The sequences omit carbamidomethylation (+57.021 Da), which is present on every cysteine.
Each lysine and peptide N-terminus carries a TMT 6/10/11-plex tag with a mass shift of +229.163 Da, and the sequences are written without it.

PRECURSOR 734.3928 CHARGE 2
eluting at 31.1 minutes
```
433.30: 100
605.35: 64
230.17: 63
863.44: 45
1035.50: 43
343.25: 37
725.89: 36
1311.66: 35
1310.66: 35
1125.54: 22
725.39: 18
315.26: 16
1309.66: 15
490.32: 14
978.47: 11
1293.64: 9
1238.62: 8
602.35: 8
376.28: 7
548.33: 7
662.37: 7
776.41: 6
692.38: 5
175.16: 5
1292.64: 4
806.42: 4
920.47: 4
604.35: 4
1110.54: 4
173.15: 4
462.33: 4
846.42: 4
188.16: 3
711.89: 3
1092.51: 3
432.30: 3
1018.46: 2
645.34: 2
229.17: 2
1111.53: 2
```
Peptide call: LFDSNNDGK - confident
Modified residues: only the fixed ones
Chemical formula: C58[13C]8H104N14[15N]2O21
Monoisotopic mass: 1466.7771 Da
Bonds covered: 8 of 8
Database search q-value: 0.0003
From protein: Calbindin (Calb1, P12658)
Protein positions: 153-161
Measured neutral mass: 1466.771 Da
Residues the ladder does not order: none
Fragment annotation:
m/z 230.17: cleaved tag
m/z 315.26: a1
m/z 343.25: b1
m/z 376.28: y1
m/z 433.30: y2
m/z 462.33: a2
m/z 490.32: b2
m/z 548.33: y3
m/z 605.35: b3
m/z 645.34: y4-NH3
m/z 662.37: y4
m/z 692.38: b4
m/z 725.39: precursor-H2O^2
m/z 725.89: precursor-NH3^2
m/z 776.41: y5
m/z 806.42: b5
m/z 846.42: y6-NH3
m/z 863.44: y6
m/z 920.47: b6
m/z 978.47: y7
m/z 1018.46: b7-NH3
m/z 1035.50: b7
m/z 1092.51: b8
m/z 1125.54: y8

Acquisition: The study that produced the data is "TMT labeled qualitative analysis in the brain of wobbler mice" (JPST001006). The sample was obtained from Mus musculus. Sample details: material: brain; tmt mix: wobbler and wild type; fraction: 12. Proteolysis: trypsin. What were the spectra measured on? Q Exactive.